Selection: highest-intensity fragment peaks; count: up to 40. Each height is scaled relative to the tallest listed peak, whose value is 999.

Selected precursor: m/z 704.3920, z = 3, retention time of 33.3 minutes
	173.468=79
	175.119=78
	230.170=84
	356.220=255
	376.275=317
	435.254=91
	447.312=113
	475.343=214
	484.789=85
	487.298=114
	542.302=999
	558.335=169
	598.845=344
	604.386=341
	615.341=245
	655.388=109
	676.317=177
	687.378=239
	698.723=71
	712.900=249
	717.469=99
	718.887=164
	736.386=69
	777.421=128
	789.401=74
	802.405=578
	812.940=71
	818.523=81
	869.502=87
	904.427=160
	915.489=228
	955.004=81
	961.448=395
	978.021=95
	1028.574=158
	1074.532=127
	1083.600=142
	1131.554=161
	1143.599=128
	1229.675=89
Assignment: (tmt)-RLPDSAVDLIDEAAAAVR
ID confidence: firm, 99%
PTMs: a TMT 6/10/11-plex tag on the N-terminus | Calculated monoisotopic mass: 2110.1585 Da | Mass error: -2.1 ppm | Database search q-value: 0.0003 | Protein: Putative heat shock protein (CTHT_0022720, G0S4G4) | Species: Chaetomium thermophilum | Precursor neutral mass: 2110.154 Da | Order not shown by the fragments: R1-D4, S5-A6, A14-V17
Annotated peaks:
175.119 y1
487.298 y5
558.335 y6
687.378 y7
802.405 y8
915.489 y9
1028.574 y10
1143.599 y11
356.220 b4^2
869.502 b6
435.254 b6^2
484.789 b7^2
1083.600 b8
542.302 b8^2
598.845 b9^2
655.388 b10^2
712.900 b11^2
777.421 b12^2
812.940 b13^2
698.723 p-NH3^3
230.170 cleaved tag

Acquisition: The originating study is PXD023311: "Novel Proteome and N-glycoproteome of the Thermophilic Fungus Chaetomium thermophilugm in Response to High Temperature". The specimen is from Thermochaetoides thermophila. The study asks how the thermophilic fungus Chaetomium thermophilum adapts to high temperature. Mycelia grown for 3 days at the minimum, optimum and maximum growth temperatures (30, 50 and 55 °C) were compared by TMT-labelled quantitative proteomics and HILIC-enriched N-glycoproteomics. Sample conditions: strain: CGMCC 3.17990; material: mycelium; medium: CCM medium; time: 3 days growth; temperature: 30, 50 and 55 °C mixed in one TMT set; fraction: 1. Digestion was done with trypsin. Peptides were fragmented with HCD and the spectra were recorded on Q Exactive Plus.